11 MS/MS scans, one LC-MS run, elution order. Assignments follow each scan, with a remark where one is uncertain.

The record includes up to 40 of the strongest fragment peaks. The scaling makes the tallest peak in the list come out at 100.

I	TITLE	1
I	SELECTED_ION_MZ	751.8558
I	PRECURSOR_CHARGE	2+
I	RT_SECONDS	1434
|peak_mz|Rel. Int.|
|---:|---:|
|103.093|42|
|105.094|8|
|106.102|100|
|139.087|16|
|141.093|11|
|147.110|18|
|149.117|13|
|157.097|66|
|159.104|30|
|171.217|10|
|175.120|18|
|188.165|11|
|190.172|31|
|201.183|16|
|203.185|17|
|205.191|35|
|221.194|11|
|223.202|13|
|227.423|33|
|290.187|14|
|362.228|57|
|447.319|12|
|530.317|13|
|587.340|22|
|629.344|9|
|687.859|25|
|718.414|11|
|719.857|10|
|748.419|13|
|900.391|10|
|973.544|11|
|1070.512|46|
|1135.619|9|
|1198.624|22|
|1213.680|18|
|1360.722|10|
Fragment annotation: -
Interpretation: no confident match

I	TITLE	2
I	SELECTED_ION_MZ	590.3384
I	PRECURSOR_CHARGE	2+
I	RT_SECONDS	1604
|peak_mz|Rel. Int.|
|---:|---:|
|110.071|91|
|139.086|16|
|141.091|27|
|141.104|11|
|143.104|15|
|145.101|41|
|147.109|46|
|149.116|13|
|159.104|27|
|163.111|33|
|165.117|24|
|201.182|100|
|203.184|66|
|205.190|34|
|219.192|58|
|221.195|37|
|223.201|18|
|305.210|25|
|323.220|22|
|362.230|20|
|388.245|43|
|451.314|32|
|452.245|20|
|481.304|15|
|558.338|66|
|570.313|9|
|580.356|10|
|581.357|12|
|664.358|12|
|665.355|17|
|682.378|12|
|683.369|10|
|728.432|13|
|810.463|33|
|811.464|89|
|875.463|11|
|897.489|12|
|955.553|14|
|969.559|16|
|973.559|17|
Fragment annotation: -
Interpretation: unknown

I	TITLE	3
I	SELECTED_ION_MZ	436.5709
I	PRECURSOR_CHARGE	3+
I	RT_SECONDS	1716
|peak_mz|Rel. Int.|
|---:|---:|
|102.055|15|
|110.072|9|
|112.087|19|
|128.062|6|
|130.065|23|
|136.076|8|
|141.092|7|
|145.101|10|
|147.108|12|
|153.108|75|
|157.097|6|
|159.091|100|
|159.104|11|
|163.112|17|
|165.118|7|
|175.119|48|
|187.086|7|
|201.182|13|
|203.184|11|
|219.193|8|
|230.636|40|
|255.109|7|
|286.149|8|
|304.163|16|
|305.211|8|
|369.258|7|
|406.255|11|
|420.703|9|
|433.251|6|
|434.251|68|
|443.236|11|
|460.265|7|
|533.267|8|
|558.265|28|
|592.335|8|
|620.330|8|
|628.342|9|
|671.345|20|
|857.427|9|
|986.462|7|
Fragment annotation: imm(W) = 159.091; b1 = 434.251; y1 = 175.119; y3^2 = 230.636; y4-NH3 = 558.265; y5-NH3 = 671.345; imm(R-NH3) = 112.087; y2 = 304.163; imm(E) = 102.055; y3-NH3 = 443.236; y6-NH3 = 857.427; b2 = 620.330; a2 = 592.335; y2-H2O = 286.149; y3 = 460.265
Interpretation: [+304.2054]-EWLDRER
Estimated confidence: 75%

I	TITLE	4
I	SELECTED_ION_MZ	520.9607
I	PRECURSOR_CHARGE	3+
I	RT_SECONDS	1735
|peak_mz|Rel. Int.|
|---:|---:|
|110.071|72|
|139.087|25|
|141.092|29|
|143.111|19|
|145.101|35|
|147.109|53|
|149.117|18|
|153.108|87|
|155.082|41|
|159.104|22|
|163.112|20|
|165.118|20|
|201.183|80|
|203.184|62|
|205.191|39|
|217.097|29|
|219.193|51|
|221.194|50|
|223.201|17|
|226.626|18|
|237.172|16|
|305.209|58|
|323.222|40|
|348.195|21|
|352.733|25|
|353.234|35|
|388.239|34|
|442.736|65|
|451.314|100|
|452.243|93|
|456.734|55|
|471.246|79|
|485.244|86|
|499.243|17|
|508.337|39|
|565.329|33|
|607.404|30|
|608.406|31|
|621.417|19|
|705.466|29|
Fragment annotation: -
Interpretation: unidentified

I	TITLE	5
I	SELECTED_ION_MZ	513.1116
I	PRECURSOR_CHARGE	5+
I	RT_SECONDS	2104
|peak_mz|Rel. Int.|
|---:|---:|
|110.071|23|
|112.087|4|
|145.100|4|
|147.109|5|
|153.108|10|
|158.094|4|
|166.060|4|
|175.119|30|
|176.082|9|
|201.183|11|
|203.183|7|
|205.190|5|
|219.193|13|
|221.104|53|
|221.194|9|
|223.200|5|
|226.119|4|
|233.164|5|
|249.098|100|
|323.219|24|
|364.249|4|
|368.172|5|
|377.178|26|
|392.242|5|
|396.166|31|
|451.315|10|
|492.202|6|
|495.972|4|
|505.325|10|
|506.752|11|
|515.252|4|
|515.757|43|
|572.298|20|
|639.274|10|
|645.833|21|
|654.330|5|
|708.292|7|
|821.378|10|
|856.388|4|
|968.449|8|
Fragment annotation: -
Interpretation: unassigned

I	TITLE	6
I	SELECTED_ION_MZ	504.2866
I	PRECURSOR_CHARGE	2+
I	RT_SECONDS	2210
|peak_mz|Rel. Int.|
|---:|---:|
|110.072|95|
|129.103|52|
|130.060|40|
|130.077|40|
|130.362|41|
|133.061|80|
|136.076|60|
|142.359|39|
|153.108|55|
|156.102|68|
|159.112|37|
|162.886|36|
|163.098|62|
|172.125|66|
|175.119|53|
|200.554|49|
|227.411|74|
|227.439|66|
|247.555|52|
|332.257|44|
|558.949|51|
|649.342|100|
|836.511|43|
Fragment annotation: -
Interpretation: no reliable match

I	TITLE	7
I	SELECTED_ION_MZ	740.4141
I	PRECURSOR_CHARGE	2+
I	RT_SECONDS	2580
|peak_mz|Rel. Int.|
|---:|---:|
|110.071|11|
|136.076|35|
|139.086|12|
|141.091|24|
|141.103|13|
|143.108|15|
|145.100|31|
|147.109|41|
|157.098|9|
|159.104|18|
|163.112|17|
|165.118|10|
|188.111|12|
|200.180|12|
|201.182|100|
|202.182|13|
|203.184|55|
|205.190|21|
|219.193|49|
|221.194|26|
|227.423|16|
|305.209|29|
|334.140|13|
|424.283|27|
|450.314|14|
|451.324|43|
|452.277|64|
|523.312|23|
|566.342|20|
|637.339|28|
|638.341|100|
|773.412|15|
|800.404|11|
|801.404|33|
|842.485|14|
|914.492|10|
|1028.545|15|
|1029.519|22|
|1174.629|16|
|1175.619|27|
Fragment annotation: -
Interpretation: unknown

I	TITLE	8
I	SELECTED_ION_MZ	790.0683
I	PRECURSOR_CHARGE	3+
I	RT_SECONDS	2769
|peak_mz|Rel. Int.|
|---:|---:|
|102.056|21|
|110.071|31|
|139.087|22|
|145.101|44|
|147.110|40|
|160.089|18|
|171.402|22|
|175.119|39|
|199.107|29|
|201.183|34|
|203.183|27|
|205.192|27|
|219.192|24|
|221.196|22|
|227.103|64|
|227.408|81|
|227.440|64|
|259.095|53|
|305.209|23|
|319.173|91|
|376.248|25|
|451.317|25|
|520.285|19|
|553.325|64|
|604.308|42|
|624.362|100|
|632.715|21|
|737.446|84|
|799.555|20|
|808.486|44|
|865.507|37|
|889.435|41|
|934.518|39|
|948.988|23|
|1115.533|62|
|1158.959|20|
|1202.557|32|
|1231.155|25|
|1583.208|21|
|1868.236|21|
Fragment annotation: b3 = 624.362; y3 = 319.173; b4 = 737.446; internal PE = 227.103; b2 = 553.325; y11 = 1115.533; b5 = 808.486; y6 = 604.308; y9 = 889.435; b7-H2O = 934.518; y1 = 175.119; b6 = 865.507; y12 = 1202.557; internal PE-CO = 199.107; imm(E) = 102.056; y3^2 = 160.089
Interpretation: [+304.2054]-TFALAGSVDSPEVGEVADSGR
Estimated confidence: 99%
Calculated monoisotopic mass: 2367.1861 Da; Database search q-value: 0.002

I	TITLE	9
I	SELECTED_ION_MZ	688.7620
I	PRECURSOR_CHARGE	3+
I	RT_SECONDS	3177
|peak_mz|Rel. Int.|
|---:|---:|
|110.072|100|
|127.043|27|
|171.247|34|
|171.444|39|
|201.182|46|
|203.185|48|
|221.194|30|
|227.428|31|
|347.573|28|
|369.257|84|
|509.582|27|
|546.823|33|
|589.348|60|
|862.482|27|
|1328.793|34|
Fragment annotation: -
Interpretation: none found

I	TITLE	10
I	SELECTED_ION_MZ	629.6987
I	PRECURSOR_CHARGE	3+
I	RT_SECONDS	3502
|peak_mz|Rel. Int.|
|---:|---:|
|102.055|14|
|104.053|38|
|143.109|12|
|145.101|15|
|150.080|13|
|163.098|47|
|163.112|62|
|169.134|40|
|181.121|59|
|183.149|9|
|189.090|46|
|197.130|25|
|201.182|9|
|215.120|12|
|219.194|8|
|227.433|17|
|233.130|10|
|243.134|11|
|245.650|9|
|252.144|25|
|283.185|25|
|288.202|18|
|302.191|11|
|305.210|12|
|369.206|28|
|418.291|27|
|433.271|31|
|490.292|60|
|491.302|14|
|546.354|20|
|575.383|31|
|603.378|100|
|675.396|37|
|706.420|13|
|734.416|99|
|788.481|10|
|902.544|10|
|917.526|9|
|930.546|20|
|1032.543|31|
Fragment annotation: -
Interpretation: not identified

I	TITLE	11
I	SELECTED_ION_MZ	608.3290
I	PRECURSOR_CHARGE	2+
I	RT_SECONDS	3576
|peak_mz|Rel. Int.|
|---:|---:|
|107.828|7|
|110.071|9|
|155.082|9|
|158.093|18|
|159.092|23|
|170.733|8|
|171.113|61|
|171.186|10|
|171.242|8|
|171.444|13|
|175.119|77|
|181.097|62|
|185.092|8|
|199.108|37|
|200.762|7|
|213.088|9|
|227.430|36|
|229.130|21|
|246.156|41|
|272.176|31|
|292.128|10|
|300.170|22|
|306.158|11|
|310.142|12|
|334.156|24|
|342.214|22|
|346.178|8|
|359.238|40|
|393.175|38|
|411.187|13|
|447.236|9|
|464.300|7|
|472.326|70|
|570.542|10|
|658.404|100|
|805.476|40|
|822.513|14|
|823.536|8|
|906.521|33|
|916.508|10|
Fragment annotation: -
Interpretation: unknown

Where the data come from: Material from Capra hircus was analysed. Enzyme used for proteolysis: trypsin. The data come from Q Exactive HF.